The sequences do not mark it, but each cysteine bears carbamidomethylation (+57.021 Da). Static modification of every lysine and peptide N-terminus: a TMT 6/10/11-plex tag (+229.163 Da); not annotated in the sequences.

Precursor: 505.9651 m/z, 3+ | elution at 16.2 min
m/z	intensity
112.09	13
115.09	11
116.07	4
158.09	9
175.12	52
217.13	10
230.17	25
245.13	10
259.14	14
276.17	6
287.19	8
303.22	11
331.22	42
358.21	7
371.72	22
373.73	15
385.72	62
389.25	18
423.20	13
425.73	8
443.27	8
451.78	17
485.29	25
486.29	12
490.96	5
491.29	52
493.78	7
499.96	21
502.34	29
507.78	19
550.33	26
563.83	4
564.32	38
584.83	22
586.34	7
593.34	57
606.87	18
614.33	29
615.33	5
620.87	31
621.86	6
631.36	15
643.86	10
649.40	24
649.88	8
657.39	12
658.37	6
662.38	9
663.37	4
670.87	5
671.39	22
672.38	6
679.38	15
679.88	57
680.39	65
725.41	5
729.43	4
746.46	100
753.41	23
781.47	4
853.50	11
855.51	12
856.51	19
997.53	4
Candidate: TPGERPFIITR (prob. 99%)
Mass error: -2.5 ppm | Backbone bonds with an ion: 9 of 10 | Protein: Probable alpha/beta-glucosidase agdC (CTHT_0050770, G0SD45) | Location: 594-604 | Organism: Chaetomium thermophilum | Residues the ladder does not order: P2-G3
Peak annotations: immonium R-NH3 112.09, y1-NH3 158.09, y1 175.12, int. PF-CO 217.13, whole tag 230.17, int. PF 245.13, y2-NH3 259.14, y2 276.17, a1 303.22, b1 331.22, int. PFI 358.21, y6 2+ 373.73, b5 2+ 385.72, y3 389.25, b6-NH3 2+ 425.73, y7-NH3 2+ 443.27, y7 2+ 451.78, b3 485.29, precursor-H2O 3+ 499.96, y4 502.34, b7 2+ 507.78, b8 2+ 564.32, y10-NH3 2+ 584.83, a4 586.34, y10 2+ 593.34, b4 614.33, b9 2+ 620.87, y5 649.40, b10-H2O 2+ 662.38, b10 2+ 671.39, y6-NH3 729.43, y6 746.46, b5-NH3 753.41, b7-NH3 997.53

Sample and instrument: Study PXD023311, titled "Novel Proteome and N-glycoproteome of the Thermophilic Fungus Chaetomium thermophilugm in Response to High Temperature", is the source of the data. Source organism: Thermochaetoides thermophila. Sample conditions: strain: CGMCC 3.17990; material: mycelium; medium: CCM medium; time: 3 days growth; temperature: 30, 50 and 55 °C mixed in one TMT set; fraction: 4. Digestion of the proteins employed trypsin. Precursors were fragmented using HCD; instrument: Q Exactive Plus.